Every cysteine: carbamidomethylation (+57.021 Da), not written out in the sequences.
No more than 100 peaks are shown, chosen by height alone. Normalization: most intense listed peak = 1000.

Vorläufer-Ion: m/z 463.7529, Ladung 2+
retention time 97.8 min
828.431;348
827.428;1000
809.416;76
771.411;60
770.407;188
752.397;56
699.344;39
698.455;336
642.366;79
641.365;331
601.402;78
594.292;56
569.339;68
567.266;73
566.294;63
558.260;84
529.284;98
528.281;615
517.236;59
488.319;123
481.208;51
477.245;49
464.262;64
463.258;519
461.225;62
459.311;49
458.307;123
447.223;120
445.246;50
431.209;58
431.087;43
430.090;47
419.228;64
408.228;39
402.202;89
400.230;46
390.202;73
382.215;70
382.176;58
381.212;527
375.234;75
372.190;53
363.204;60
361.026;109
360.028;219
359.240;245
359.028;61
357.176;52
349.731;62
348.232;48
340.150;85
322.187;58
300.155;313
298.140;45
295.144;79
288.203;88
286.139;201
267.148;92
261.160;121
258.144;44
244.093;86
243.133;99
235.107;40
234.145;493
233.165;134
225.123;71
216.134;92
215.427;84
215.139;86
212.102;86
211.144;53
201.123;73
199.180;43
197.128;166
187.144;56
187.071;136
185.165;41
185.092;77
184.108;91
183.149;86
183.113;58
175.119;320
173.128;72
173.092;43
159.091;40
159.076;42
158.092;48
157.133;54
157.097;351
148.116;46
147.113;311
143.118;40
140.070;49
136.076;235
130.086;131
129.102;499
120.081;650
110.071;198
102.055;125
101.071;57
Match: VGEIFFSK
Confidence: tentative
Not ruled out: VGELFFSK - tentative
I/L variants: identical fragment masses.
Fragment annotation under the best match: 102.055 [Imm-E] | 120.081 [Imm-F] | 129.102 [a2] | 130.086 [y1-17] | 147.113 [y1] | 148.116 [y1 iso1] | 157.097 [b2] | 159.076 [int(GE-28)] | 187.071 [int(GE)] | 215.139 [int(EI-28)] | 216.134 [y2-18] | 225.123 [int(EI-18)] | 233.165 [int(IF-28)] | 234.145 [y2] | 235.107 [int(FS)] | 243.133 [int(EI)] | 258.144 [a3] | 261.160 [int(IF)] | 267.148 [int(FF-28)] | 286.139 [b3] | 295.144 [int(FF)] | 300.155 [int(GEI)] | 363.204 [y3-18] | 372.190 [int(EIF-18)] | 381.212 [y3] | 382.176 [int(FFS)] | 382.215 [y3 iso1] | 390.202 [int(EIF)] | 408.228 [int(IFF)] | 447.223 [int(GEIF)] | 528.281 [y4] | 529.284 [y4 iso1] | 641.365 [y5] | 642.366 [y5 iso1] | 752.397 [y6-18] | 770.407 [y6] | 771.411 [y6 iso1] | 809.416 [y7-18] | 827.428 [y7] | 828.431 [y7 iso1]

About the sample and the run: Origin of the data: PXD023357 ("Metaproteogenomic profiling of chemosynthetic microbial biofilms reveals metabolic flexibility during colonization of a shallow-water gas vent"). Sample details: organism: microbial mat metagenome (Epsilon- and Gammaproteobacteria); material: filamentous microbial biofilm; setting: shallow-water marine gas vent, about 3 m depth; extract: total protein, Laemmli buffer and urea, in-gel trypsin digest; method: label-free nanoLC-MS/MS, C18, Q Exactive HF, data-dependent acquisition. Digested with trypsin.